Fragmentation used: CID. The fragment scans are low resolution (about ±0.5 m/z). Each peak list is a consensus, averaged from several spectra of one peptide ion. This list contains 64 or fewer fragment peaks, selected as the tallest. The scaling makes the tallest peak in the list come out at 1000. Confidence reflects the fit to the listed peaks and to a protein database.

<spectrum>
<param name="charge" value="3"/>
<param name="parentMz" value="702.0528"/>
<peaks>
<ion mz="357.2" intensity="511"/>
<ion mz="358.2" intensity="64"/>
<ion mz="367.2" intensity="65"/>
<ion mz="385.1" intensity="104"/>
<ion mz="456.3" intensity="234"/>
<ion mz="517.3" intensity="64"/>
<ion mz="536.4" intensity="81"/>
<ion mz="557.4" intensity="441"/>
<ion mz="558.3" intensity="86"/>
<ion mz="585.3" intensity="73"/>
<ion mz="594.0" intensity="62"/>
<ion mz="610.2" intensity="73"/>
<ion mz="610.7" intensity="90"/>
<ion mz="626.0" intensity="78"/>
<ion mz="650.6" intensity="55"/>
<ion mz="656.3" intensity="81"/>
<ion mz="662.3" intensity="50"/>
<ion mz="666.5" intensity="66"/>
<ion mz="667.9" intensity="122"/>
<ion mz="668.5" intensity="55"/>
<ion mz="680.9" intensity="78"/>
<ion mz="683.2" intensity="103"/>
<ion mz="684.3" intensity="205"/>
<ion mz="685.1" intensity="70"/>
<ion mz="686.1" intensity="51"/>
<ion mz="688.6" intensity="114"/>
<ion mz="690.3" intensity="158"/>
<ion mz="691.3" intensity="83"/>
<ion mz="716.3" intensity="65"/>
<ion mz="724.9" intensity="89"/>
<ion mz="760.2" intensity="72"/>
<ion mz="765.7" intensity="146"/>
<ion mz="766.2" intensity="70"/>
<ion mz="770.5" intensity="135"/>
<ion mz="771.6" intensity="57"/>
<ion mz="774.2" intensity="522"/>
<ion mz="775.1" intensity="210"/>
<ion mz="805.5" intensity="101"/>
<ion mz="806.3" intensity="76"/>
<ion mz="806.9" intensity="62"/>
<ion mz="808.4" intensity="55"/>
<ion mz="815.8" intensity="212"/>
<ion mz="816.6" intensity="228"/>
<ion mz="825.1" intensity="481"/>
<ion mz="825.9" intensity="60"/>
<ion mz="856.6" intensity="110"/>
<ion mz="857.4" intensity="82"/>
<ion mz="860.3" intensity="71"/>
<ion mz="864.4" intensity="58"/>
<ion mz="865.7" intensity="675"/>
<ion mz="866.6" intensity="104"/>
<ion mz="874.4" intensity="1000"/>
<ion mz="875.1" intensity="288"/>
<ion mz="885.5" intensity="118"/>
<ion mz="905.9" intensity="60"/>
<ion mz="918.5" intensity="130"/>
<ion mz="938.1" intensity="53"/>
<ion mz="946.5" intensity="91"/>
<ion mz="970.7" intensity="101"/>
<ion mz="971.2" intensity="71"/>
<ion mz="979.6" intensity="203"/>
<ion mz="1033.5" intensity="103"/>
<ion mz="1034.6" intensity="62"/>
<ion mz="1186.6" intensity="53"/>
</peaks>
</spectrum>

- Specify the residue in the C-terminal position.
  Lysine (K)

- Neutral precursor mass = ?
  2103.137 Da, calculated as (m/z − 1.00728) × 3.

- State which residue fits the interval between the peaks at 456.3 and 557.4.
  Delta = 101.1; match: threonine (T) (residue mass 101.0).

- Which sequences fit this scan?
  LVNIHDILDWDNVTVPLK 0.99

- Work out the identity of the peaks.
  - b15(2+), 874.4
- b15-18(2+), 865.7
- b13(2+), 774.2
- y3, 357.2
- b14(2+), 825.1
- y5, 557.4
- y4, 456.3
- b17(2+), 979.6
- y7, 770.5
- b8, 918.5
- b11(2+), 667.9
- y8, 885.5
- b9, 1033.5
- b17-18(2+), 970.7
- b7, 805.5
- y16(2+), 946.5
- b10(2+), 610.7
- b12(2+), 724.9
- y5+i, 558.3
- y9(2+), 536.4
- y6, 656.3
- b9(2+), 517.3
- y3+i, 358.2
- b9+i, 1034.6
- y7+i, 771.6
- y10, 1186.6